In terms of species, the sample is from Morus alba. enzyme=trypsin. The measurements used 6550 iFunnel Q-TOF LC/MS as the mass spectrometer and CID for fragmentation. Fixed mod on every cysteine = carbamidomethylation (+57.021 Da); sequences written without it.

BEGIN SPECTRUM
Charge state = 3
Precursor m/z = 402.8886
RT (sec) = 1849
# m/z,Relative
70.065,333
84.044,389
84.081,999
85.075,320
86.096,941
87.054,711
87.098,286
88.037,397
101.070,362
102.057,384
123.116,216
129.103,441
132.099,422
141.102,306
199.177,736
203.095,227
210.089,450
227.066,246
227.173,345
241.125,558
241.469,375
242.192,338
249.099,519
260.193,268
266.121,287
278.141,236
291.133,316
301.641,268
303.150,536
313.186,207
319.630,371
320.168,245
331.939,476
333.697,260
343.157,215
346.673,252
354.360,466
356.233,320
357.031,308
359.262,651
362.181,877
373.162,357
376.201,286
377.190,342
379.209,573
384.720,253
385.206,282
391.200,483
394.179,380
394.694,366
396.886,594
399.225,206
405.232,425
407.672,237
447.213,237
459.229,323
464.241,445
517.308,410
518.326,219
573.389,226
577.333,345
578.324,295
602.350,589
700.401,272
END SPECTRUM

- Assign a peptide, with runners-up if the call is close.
  QHIPEDQVLK
Match probability: 95%

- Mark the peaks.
  70.07 (immonium P), 84.04 (immonium E-H2O), 84.08 (immonium K-NH3), 86.10 (immonium L/I), 88.04 (immonium D), 101.07 (a1), 249.10 (b2-NH3), 260.19 (y2), 266.12 (b2), 303.15 (b5++), 343.16 (int(DQV)), 359.26 (y3), 362.18 (b3-NH3), 379.21 (b3), 396.89 (prec-H2O+++), 459.23 (b4-NH3), 602.35 (y5)

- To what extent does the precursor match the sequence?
  The calculated value is m/z 402.8874, and the resulting error is +2.9 ppm.